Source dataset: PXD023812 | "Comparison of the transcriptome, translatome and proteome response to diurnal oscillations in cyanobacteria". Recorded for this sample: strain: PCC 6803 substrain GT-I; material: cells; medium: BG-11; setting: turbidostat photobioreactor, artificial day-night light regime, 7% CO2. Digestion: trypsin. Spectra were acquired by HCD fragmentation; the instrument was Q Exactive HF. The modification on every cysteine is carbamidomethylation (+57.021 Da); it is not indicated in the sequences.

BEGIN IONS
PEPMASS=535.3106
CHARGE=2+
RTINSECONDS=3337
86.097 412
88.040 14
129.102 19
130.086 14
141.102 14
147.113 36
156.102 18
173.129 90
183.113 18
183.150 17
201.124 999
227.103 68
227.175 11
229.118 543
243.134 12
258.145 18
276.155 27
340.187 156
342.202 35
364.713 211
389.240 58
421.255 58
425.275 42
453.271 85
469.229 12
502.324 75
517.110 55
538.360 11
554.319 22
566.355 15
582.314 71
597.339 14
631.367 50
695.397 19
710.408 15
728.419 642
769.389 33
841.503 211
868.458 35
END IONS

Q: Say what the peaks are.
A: 86.097 (Imm-L/I); 88.040 (a1); 129.102 (y1-H2O); 130.086 (y1-NH3); 147.113 (y1); 201.124 (a2); 227.103 (PE internal); 227.175 (IL internal); 229.118 (b2); 243.134 (EL internal); 258.145 (y2-H2O); 276.155 (y2); 340.187 (LPE internal); 342.202 (b3); 364.713 (y6^2); 389.240 (y3); 421.255 (y7^2); 453.271 (ILPE internal); 502.324 (y4); 582.314 (PELLE internal); 631.367 (y5); 710.408 (y6-H2O); 728.419 (y6); 841.503 (y7)

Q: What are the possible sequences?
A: DILPELLEK (confident)

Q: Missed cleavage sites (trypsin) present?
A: No.